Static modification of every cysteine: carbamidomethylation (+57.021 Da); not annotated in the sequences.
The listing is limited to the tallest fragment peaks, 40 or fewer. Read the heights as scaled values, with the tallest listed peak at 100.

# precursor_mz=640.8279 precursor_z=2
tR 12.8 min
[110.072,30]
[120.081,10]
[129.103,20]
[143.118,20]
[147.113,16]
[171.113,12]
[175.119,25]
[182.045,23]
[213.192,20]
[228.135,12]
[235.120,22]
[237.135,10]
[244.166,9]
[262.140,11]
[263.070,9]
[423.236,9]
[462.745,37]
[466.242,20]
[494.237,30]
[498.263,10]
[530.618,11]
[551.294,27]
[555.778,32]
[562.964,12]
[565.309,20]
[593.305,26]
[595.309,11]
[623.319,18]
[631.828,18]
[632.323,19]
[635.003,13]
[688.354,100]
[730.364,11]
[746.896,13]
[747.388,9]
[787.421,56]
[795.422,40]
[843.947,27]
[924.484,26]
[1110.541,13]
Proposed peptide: GLGEHVHQTFR
How sure: almost certain
Modified residues: none; Elemental formula: C56H85N19O16; Mass error: -0.7 ppm; Explained intensity: 66%; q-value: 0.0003; Source protein: Sucrase-isomaltase, intestinal (si, A0AC58HWA7); Species: Danio rerio; Precursor neutral mass: 1279.641 Da; Cleavage: one end was not made by the enzyme
Peaks accounted for:
immonium H	110.072
immonium F	120.081
a2	143.118
b2	171.113
y1	175.119
b3	228.135
int. HV	237.135
y3	423.236
y7(2+)	462.745
a5	466.242
b5	494.237
y4	551.294
y9(2+)	555.778
a6	565.309
b6	593.305
prec-H2O(2+)	631.828
prec-NH3(2+)	632.323
y5	688.354
b7	730.364
y6	787.421
y7	924.484
y9	1110.541

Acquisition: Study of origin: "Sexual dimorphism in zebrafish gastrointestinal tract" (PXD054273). The sample was sourced from Danio rerio. Experimental condition: material: gastrointestinal tract. Protein cleavage by trypsin. The spectra come from Q Exactive HF, and fragmentation was by HCD.